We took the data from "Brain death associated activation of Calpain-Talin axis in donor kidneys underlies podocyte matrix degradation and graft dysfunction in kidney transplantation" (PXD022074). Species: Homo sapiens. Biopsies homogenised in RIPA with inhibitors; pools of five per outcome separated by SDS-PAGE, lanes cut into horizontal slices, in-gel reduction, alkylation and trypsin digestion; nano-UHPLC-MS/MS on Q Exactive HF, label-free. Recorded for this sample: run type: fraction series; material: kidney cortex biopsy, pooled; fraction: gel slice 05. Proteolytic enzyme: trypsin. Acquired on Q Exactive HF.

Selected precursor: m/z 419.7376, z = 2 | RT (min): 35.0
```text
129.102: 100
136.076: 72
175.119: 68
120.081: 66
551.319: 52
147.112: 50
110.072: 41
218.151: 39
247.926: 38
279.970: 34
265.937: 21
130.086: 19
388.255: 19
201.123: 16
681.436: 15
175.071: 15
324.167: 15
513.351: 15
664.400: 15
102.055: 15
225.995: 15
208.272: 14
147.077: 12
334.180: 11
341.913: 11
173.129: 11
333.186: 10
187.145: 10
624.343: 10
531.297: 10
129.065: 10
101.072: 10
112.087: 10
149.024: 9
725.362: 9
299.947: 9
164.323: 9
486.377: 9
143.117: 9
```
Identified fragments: 147.112 [y1], 218.151 [y2], 388.255 [y4], 551.319 [y5], 664.400 [y6], 175.071 [b2], 129.102 [y1-18], 130.086 [y1-17], 201.123 [y2-17], 147.077 [a2], 136.076 [immonium Y]
Candidate: SSLYGIAK 99%
Precursor mass error: +1.2 ppm
Matched intensity: 44%
Cleavages seen: 5 of 7
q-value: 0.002
Protein match: DENN domain-containing protein 4C (DENND4C, Q5VZ89)
Residues: 1183-1190
Observed mass: 837.461 Da
Order not shown by the fragments: G5-I6